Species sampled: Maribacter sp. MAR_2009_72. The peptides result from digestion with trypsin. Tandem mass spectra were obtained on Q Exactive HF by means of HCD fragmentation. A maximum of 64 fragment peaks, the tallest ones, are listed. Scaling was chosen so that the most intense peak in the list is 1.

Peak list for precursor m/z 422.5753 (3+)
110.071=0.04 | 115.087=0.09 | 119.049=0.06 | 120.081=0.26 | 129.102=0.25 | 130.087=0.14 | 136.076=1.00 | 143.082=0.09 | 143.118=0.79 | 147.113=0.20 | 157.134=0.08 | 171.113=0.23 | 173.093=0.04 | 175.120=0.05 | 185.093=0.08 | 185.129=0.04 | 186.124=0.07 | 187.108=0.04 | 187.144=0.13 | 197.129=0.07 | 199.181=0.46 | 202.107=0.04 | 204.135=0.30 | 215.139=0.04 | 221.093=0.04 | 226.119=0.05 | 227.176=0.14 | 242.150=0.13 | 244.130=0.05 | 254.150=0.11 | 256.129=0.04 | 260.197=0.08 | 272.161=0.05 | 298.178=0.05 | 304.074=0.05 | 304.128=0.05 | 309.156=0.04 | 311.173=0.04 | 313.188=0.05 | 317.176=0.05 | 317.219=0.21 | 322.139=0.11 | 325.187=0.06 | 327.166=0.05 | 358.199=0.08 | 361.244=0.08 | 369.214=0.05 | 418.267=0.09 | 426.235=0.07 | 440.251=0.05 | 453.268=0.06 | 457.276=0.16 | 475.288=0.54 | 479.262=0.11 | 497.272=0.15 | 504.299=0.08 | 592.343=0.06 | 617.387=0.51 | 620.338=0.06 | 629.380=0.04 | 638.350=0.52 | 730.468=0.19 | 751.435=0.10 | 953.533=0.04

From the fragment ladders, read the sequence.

The precursor sits at m/z 422.5753 with charge 3+, so the neutral mass is 1264.704 Da.

y series (read from the C-terminus; start 19.018, water plus a proton):
y1 147.113: +128.095 = K
y2 204.135: +57.022 = G
y3 317.219: +113.084 = L/I
y4 418.267: +101.048 = T
y5 475.288: +57.021 = G
y6 638.350: +163.062 = Y
y7 751.435: +113.085 = L/I
y9 953.533: +202.098 = a mass that would fit T + T
The gap from the last y ion to the whole peptide (MH+) is 312.18, which corresponds to residues not identified by this step

b series from the N-terminal end, starting value H+ (1.007):
b2 171.113: +170.106 = a gap that may be A + V, or G + L/I (this step gives no order)
b3 242.150: +71.037 = A
b4 313.188: +71.038 = A

Sequence with mass gaps: [170.106]AA[202.098]LYGTLGK. Leu and Ile weigh the same, so both are written L.

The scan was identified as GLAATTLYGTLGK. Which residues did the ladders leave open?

GL weighs 170.106, for the gap of 170.106.
TT weighs 202.095, for the gap of 202.098.
Peptide mass: 1264.703 Da (calculated).

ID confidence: 99%
Peak annotations:
mz,ion
136.076,immonium Y
143.118,a2
475.288,y5
638.350,y6
204.135,y2
129.102,y1-H2O
171.113,b2
317.219,y3
147.113,y1
457.276,y5-H2O
497.272,b6-H2O
130.087,y1-NH3
187.144,int TL-CO
242.150,b3
254.150,int GTL-H2O
322.139,int YGT
751.435,y7
418.267,y4
115.087,int AA-CO
143.082,int AA
157.134,int LA-CO
186.124,y2-H2O
197.129,int TL-H2O
620.338,y6-H2O
226.119,int AAT-H2O
304.128,int YGT-H2O
272.161,int GTL
313.188,b4
244.130,int AAT
185.129,int LA
215.139,int TL
221.093,int YG
173.093,int AT
953.533,y9
187.108,y2-NH3